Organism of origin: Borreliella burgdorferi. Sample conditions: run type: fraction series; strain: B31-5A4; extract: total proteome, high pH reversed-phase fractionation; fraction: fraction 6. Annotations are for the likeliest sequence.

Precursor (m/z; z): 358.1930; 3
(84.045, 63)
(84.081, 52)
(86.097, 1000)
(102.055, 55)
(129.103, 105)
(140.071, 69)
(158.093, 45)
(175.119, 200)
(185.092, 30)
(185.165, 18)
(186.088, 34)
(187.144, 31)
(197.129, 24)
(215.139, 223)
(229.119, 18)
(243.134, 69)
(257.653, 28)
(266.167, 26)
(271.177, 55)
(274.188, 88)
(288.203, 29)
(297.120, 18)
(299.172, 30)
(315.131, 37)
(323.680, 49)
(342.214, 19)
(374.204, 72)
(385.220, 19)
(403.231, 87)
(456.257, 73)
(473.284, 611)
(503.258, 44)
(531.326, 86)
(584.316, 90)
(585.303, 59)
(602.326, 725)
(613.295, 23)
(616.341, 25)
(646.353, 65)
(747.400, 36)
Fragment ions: 175.119 is y1 +R; 274.188 is y2 +V; 403.231 is y3 +E; 531.326 is y4 +K; 266.167 is y4^2; 646.353 is y5 +D; 323.680 is y5^2; 747.400 is y6 +T; 374.204 is y6^2; 158.093 is y1-NH3; 385.220 is y3-H2O; 257.653 is y4-NH3^2; 84.045 is a1; 185.092 is a2; 187.144 is TL-CO internal; 197.129 is TL-H2O internal; 215.139 is TL internal; 229.119 is EV internal; 84.081 is imm K-NH3; 86.097 is imm L/I; 102.055 is imm E
Candidate sequences:
#1 [-18.0106]-ETLTDKEVR	99%
PTMs: cyclisation to pyroglutamate on the N-terminus
Elemental formula: C45H77N13O17
Error: +1.1 ppm
Residues the ladder does not order: E1-L3